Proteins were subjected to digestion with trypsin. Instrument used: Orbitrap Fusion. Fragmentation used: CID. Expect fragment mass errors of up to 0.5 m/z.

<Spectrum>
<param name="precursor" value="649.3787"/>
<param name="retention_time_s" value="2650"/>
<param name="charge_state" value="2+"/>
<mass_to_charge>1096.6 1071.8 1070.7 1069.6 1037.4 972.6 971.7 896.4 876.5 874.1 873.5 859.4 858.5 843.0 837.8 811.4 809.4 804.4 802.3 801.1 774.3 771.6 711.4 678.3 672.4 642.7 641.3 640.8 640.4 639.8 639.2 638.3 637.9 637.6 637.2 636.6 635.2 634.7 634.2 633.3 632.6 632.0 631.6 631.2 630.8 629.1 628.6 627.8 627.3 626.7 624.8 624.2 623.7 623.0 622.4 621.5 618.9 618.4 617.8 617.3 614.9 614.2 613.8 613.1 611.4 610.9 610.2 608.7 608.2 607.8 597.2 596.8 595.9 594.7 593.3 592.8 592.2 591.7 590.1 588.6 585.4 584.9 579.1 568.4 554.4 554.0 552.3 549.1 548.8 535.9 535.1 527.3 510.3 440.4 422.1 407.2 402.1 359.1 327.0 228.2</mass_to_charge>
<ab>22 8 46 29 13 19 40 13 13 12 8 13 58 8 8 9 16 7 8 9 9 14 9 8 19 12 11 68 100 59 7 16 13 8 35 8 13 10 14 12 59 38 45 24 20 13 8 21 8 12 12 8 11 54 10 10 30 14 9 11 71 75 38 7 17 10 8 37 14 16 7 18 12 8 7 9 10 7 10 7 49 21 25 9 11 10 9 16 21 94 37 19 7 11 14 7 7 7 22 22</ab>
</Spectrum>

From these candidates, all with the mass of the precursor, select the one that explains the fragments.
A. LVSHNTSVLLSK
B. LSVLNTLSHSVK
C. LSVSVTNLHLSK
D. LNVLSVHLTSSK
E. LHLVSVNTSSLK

Option: D; peptide: LNVLSVHLTSSK. Matched b and y ions stand at 2 for A, 5 for B, 5 for C, 15 for D and 2 for E.

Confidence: 0.99
Assigned peaks: 228.2 [b2], 440.4 [b4], 510.3 [b5-NH3], 535.9 [y10++], 592.8 [y11++], 640.4 [precursor-H2O++], 672.4 [y6], 771.6 [y7], 858.5 [y8], 859.4 [y8 13C], 876.5 [b8], 971.7 [y9], 972.6 [y9 13C], 1070.7 [y10], 1071.8 [y10 13C]